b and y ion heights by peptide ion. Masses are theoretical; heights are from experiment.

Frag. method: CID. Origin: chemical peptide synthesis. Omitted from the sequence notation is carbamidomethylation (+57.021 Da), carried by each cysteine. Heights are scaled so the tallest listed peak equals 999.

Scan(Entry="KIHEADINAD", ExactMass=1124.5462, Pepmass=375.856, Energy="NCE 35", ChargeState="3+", masses=[496.762, 461.243, 134.045, 347.680, 205.082, 404.222, 499.233, 242.186, 290.166, 508.288, 432.209, 319.125, 254.648, 379.245, 579.325, 618.273, 547.236, 694.352, 190.126, 807.436, 884.374, 747.316], heights=[999, 391, 181, 70, 59, 55, 39, 17, 15, 13, 13, 12, 7, 7, 4, 3, 2, 2, 2, 2, 1, 1], ion=["b9++", "b8++", "y1+", "b6++", "y2+", "b7++", "y9++", "b2+", "b5++", "b4+", "y4+", "y3+", "b4++", "b3+", "b5+", "y6+", "y5+", "b6+", "b3++", "b7+", "y8+", "y7+"])

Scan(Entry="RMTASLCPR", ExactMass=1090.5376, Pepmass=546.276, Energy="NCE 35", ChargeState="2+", masses=[820.380, 935.444, 804.403, 660.350, 632.318, 272.172, 703.356, 460.234, 288.149, 432.202, 175.119, 459.220, 917.433, 389.197, 468.225, 410.694, 273.147, 352.181, 274.136], heights=[999, 819, 651, 375, 293, 263, 241, 228, 212, 180, 140, 103, 103, 98, 88, 48, 35, 22, 9], ion=["b7+", "y8+", "y7+", "b6+", "y5+", "y2+", "y6+", "b4+", "b2+", "y3+", "y1+", "b8++", "b8+", "b3+", "y8++", "b7++", "y4++", "y6++", "b5++"])

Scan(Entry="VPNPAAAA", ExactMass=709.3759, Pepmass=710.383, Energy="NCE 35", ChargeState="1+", masses=[621.336, 550.298, 400.219, 311.171, 479.261, 611.315, 514.262, 408.224, 303.166, 232.129], heights=[999, 752, 487, 303, 211, 145, 145, 124, 8, 7], ion=["b7+", "b6+", "y5+", "b3+", "b5+", "y7+", "y6+", "b4+", "y4+", "y3+"])

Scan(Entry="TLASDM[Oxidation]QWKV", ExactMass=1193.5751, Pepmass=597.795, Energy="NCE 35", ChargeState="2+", masses=[980.451, 949.408, 490.729, 539.255, 909.413, 215.139, 246.181, 286.176, 822.381, 432.261, 707.354, 560.319, 763.329, 488.235, 373.208, 1077.503, 635.271, 455.210, 354.181], heights=[999, 645, 414, 339, 330, 253, 235, 162, 133, 120, 99, 93, 81, 64, 40, 38, 36, 24, 12], ion=["y8+", "b8+", "y8++", "b9++", "y7+", "b2+", "y2+", "b3+", "y6+", "y3+", "y5+", "y4+", "b7+", "b5+", "b4+", "b9+", "b6+", "y7++", "y5++"])

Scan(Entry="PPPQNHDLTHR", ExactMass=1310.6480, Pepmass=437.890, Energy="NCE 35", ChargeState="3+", masses=[607.805, 393.680, 559.279, 526.310, 413.226, 420.224, 641.337, 569.275, 534.267, 336.167, 175.119, 389.701, 195.113, 312.178, 321.172, 450.222, 510.752, 500.746, 263.658, 786.353, 207.116, 671.326, 446.723, 156.593, 778.395, 892.438, 1000.485, 899.437, 292.166, 1020.497], heights=[999, 523, 489, 297, 199, 171, 160, 108, 96, 91, 91, 53, 51, 39, 38, 35, 32, 26, 20, 15, 15, 14, 13, 9, 9, 7, 6, 5, 5, 1], ion=["y10++", "b7++", "y9++", "y4+", "y3+", "b4+", "y5+", "b10++", "b5+", "b6++", "y1+", "y6++", "b2+", "y2+", "y5++", "b8++", "y8++", "b9++", "y4++", "b7+", "y3++", "b6+", "y7++", "y2++", "y6+", "y7+", "b9+", "b8+", "b3+", "y8+"])

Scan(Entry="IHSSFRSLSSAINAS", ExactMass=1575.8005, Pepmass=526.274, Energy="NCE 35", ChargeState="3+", masses=[736.386, 700.868, 643.846, 508.270, 587.304, 503.270, 464.754, 251.150, 849.431, 732.365, 404.214, 620.320, 408.212, 177.087, 425.214, 572.283, 291.130, 728.384, 551.786, 475.251, 213.111, 663.836, 562.283, 338.182, 649.315, 928.500, 762.399, 815.416, 1173.601, 1152.601, 1015.532, 1102.564], heights=[999, 800, 473, 403, 311, 216, 171, 99, 70, 65, 60, 53, 47, 39, 34, 33, 31, 30, 24, 19, 19, 16, 15, 14, 12, 6, 5, 5, 4, 2, 2, 1], ion=["b14++", "b13++", "b12++", "b9++", "b11++", "y10++", "b8++", "b2+", "y9+", "y14++", "y4+", "y12++", "b7++", "y2+", "b4+", "b5+", "y3+", "b6+", "b10++", "y5+", "b4++", "y13++", "y6+", "b3+", "y7+", "b8+", "y8+", "b7+", "b11+", "y11+", "b9+", "b10+"])

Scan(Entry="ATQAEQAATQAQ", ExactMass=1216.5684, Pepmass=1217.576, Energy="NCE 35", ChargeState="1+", masses=[1071.506, 1000.469, 771.363, 872.411, 700.326, 629.289, 589.294, 717.353, 1045.491, 846.395, 917.432, 501.230, 518.257, 372.188, 447.220, 1146.539, 346.172], heights=[999, 655, 289, 272, 185, 52, 42, 40, 24, 23, 20, 16, 11, 7, 5, 4, 1], ion=["b11+", "b10+", "b8+", "b9+", "b7+", "b6+", "y6+", "y7+", "y10+", "y8+", "y9+", "b5+", "y5+", "b4+", "y4+", "y11+", "y3+"])